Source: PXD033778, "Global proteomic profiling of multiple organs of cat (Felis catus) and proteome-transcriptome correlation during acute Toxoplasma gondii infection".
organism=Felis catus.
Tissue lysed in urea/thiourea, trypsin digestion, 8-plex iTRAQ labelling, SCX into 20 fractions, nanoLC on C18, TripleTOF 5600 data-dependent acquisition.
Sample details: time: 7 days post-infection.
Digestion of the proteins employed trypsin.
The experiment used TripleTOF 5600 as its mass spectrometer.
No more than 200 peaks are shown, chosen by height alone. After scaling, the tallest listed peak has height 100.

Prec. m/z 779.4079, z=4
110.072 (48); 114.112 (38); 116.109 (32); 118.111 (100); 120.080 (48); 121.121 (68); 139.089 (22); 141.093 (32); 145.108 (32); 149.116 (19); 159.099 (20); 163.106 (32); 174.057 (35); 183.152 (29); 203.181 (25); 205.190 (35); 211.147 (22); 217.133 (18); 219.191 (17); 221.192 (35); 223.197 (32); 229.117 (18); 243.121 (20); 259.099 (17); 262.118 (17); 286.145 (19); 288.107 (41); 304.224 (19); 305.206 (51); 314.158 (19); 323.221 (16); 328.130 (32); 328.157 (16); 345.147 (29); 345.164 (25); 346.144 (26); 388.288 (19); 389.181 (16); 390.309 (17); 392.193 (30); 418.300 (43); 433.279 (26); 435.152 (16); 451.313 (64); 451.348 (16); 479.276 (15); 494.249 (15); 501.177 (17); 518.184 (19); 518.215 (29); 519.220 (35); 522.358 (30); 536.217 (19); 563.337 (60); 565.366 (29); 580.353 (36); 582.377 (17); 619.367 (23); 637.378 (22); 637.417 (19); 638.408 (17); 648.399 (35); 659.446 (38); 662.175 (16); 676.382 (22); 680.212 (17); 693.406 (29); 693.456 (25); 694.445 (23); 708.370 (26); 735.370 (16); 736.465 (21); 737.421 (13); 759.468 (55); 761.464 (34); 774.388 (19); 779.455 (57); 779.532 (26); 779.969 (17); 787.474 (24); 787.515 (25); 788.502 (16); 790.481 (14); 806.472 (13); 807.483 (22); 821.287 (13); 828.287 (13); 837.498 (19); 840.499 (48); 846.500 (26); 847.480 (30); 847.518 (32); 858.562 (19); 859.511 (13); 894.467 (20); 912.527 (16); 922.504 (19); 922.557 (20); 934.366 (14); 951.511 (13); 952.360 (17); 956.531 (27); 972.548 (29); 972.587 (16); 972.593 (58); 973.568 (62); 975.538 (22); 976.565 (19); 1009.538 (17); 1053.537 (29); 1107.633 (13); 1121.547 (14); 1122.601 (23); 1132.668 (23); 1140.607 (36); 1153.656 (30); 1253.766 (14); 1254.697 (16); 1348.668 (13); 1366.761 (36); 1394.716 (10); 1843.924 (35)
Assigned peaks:
  451.313 y1
  580.353 y2
  693.456 y3
  807.483 y4
  922.504 y5
  1053.537 y6
  1140.607 y7
  1348.668 y9
  1843.924 y14
  174.057 b1
  288.107 b2
  536.217 b4
  563.337 y2-NH3
  518.215 b4-H2O
  110.072 H immonium
  114.112 reporter
  116.109 reporter
  118.111 reporter
  121.121 reporter
Candidate sequences:
* [Acetyl]-MNFTVGFK[iTRAQ8plex]PLLGDAHSMDNLEK[iTRAQ8plex] 0.99
Theoretical neutral mass: 3113.6139 Da
Bonds covered: 12 of 21
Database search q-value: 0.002
From protein: Tripartite motif-containing protein 54 (TRIM54, A0ABI7X6V7)
Protein positions: 1-22
Organism: Felis catus
Neutral mass: 3113.602 Da
Stretches of unproven order: F3-T4, V5-K8, P9-D13, A14-H15